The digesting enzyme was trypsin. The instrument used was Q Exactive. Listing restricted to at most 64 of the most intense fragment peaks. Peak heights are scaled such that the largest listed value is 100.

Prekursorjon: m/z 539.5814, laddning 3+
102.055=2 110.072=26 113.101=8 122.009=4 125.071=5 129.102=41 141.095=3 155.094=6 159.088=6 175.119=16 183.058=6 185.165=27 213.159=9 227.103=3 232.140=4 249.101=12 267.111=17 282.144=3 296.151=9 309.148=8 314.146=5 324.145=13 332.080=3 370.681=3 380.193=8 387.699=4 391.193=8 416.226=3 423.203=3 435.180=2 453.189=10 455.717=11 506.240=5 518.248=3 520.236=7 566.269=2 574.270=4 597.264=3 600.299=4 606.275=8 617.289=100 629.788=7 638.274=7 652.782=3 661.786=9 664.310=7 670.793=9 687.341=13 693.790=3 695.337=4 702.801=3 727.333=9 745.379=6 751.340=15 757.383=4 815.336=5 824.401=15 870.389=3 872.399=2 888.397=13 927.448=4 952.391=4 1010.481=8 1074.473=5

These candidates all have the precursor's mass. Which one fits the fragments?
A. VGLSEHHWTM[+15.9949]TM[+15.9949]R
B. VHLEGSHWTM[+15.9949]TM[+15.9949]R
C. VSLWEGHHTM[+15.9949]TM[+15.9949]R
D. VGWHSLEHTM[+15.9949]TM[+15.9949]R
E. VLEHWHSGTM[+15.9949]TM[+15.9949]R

E fits best. In terms of matched b and y ions, the counts are 2 for A, 2 for B, 2 for C, 2 for D and 7 for E.

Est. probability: 99%
Annotated peaks: y1 175.119, y3 423.203, y7 815.336, y8 952.391, y10^2 638.274, y11^2 702.801, b2 213.159, y4-CH4SO 506.240, y6-CH4SO 664.310, y7-CH4SO 751.340, y8-CH4SO 888.397, y9-CH4SO 1074.473, y10-CH4SO^2 606.275, y11-CH4SO^2 670.793, y11-H2O^2 693.790, a2 185.165, prec-CH4SO^3 518.248, imm. E 102.055, imm. H 110.072